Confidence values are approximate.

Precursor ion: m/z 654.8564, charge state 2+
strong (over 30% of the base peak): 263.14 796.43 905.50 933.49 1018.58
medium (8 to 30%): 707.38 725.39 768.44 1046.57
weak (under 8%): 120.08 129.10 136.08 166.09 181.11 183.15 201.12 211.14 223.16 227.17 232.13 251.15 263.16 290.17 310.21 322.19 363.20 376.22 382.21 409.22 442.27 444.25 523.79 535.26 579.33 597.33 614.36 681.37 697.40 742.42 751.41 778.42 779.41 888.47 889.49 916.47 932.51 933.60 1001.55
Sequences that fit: {"RLEPTQAHIPF": "99%"}
Elemental formula: C60H93N17O16
Calculated monoisotopic mass: 1307.6986 Da
Matched intensity: 91%
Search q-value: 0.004
Taxon: Caenorhabditis elegans
Precursor neutral mass: 1307.698 Da
Order taken from the database: R1-T5
Labelled peaks:
| m/z | ion |
|---|---|
| 120.08 | immonium F |
| 166.09 | y1 |
| 183.15 | int. IP-CO |
| 211.14 | int. IP |
| 223.16 | int. HI-CO |
| 251.15 | int. HI |
| 263.14 | y2 |
| 290.17 | b5-H2O^2 |
| 322.19 | int. AHI |
| 363.20 | b6^2 |
| 376.22 | y3 |
| 382.21 | b3-NH3 |
| 523.79 | b9^2 |
| 535.26 | int. PTQAH |
| 579.33 | b5-H2O |
| 597.33 | b5 |
| 697.40 | a6 |
| 707.38 | b6-H2O |
| 725.39 | b6 |
| 768.44 | a7 |
| 778.42 | b7-H2O |
| 779.41 | b7-NH3 |
| 796.43 | b7 |
| 905.50 | a8 |
| 916.47 | b8-NH3 |
| 933.49 | b8 |
| 1018.58 | a9 |
| 1046.57 | b9 |

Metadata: Species of origin: Caenorhabditis elegans. Conditions of this sample: strain: syp-4::ha(ie29); gfp::cosa-1(meIs8); genotype: HA-tagged SYP-4, GFP-tagged COSA-1; material: meiotic nuclei from germline; time: young adult (48 hours after L1); medium: peptone-enriched nematode growth medium with E. coli OP50; treatment: bait: anti-HA antibody (SYP-4::HA); extract: anti-HA immunoprecipitation, in-gel digestion. Cleavage enzyme: chymotrypsin.